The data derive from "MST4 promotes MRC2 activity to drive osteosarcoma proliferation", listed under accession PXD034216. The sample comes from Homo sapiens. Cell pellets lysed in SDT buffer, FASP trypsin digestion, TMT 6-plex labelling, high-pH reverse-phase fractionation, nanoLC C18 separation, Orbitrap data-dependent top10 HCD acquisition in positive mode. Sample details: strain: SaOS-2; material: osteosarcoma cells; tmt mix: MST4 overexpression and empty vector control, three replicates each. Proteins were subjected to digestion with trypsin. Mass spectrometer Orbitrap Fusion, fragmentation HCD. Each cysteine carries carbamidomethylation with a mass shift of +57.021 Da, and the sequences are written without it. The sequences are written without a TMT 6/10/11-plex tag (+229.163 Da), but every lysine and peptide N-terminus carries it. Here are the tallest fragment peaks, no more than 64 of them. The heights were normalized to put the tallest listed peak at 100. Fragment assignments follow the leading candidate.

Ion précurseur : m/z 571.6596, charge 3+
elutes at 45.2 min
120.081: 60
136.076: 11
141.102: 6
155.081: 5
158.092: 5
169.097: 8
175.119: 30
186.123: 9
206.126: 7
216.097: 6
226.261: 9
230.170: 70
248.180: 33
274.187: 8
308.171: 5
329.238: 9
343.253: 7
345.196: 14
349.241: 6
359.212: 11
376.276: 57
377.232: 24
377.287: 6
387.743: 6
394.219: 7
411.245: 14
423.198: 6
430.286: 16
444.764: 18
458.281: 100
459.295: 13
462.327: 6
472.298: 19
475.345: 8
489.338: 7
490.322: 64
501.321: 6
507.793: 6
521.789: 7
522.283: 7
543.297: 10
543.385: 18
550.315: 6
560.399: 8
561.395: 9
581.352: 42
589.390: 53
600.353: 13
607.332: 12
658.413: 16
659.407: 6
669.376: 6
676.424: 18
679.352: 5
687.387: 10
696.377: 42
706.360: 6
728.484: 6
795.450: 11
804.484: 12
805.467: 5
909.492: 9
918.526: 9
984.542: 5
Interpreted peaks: 175.12 y1 +R, 274.19 y2 +V, 411.25 y3 +H, 206.13 y3^2, 581.35 y5 +GL, 696.38 y6 +D, 795.45 y7 +V, 909.49 y8 +N, 490.32 b2 +FL, 589.39 b3 +V, 676.42 b4 +S, 804.48 b5 +Q, 918.53 b6 +N, 158.09 y1-NH3, 394.22 y3-NH3, 679.35 y6-NH3, 658.41 b4-H2O, 349.24 a1, 462.33 a2, 561.40 a3, 216.10 int SQ, 308.17 int GLH, 423.20 int DGLH, 120.08 F immonium, 230.17 tag ion
What it could be:
1. FLVSQNVDGLHVR [secure, 99%]
Molecular formula: C74[13C]4H126N21[15N]O21 | Monoisotopic mass: 1711.9572 Da | Matched intensity: 49% | Bond coverage: 10 of 12 | Protein match: NAD-dependent protein deacylase sirtuin-6 (SIRT6, Q8N6T7)